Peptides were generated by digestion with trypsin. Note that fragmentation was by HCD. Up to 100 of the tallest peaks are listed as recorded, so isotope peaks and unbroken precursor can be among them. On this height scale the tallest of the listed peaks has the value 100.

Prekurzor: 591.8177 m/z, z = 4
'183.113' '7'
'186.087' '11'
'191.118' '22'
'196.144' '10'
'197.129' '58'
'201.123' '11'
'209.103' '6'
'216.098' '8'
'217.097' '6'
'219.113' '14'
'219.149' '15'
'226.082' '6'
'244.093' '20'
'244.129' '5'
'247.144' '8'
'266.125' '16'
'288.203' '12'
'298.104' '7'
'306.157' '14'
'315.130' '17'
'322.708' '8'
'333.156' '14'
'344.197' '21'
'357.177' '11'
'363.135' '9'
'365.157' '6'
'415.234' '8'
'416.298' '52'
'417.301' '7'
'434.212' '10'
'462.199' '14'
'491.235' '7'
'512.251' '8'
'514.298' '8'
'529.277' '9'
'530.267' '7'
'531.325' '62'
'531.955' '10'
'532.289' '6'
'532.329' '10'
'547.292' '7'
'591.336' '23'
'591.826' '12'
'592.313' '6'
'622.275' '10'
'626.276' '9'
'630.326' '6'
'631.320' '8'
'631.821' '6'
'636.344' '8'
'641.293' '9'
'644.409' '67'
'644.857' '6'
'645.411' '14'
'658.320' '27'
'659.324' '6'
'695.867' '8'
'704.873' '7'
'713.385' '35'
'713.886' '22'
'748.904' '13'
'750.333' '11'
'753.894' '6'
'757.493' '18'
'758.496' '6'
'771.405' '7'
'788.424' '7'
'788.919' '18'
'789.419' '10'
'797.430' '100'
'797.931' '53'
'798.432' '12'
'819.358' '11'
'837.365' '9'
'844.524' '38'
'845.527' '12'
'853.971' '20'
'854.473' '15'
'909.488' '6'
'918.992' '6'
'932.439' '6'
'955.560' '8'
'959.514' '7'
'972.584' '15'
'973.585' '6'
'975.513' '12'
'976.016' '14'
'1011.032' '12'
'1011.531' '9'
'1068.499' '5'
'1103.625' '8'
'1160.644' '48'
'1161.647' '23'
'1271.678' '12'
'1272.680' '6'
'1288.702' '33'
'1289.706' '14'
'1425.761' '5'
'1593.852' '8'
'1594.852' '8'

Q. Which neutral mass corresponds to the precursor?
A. The value is 2363.242 Da, the product of (m/z − 1.00728) and 4.

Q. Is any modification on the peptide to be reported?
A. No reportable modification.

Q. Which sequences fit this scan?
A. PVFANELPAHQGMQSLIDKIR
Probability correct: 99%
Could also be: none close

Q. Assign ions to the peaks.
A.
183.11 → int SL-H2O
186.09 → int AN
191.12 → int FA-CO
197.13 → b2
201.12 → int SL
209.10 → int AH
216.10 → int QS
219.11 → int FA
219.15 → int VF-CO
226.08 → int NE-H2O
244.09 → int NE
244.13 → int DK
247.14 → int VF
266.13 → int HQ
288.20 → y2
306.16 → int PAH
315.13 → int ANE
322.71 → y5++
333.16 → int FAN
344.20 → b3
357.18 → int NEL
415.23 → b4
416.30 → y3
417.30 → y3 M+1
434.21 → int PAHQ
462.20 → int FANE
491.24 → int PAHQG
512.25 → b5-NH3
514.30 → y4-NH3
529.28 → b5
530.27 → b10-NH3++
531.33 → y4
531.96 → y14+++
532.29 → y14+++ M+1
532.33 → y4 M+1
622.28 → int PAHQGM
630.33 → a6
631.32 → b12++
631.82 → b12++ M+1
636.34 → y11-NH3++
641.29 → b6-NH3
644.41 → y5
644.86 → y11++
645.41 → y5 M+1
658.32 → b6
659.32 → b6 M+1
704.87 → y12-NH3++
713.39 → y12++
713.89 → y12++ M+1
748.90 → y13++
757.49 → y6
758.50 → y6 M+1
771.41 → b7
788.42 → y14-H2O++
788.92 → y14-NH3++
789.42 → y14-NH3++ M+1
797.43 → y14++
797.93 → y14++ M+1
798.43 → y14++ M+2
844.52 → y7
845.53 → y7 M+1
853.97 → y15++
854.47 → y15++ M+1
909.49 → y16-H2O++
955.56 → y8-NH3
972.58 → y8
973.59 → y8 M+1
975.51 → y17++
976.02 → y17++ M+1
1011.03 → y18++
1011.53 → y18++ M+1
1103.63 → y9
1160.64 → y10
1161.65 → y10 M+1
1271.68 → y11-NH3
1272.68 → y11-NH3 M+1
1288.70 → y11
1289.71 → y11 M+1
1425.76 → y12
1593.85 → y14
1594.85 → y14 M+1

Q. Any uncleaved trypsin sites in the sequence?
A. Total missed: 1 (after K19).

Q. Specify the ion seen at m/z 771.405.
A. Ion b7 is the peak at m/z 771.405: the first 7 residues (PVFANEL), charge 1+.

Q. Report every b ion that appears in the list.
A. b2, b3, b4, b5, b6, b7 and b12.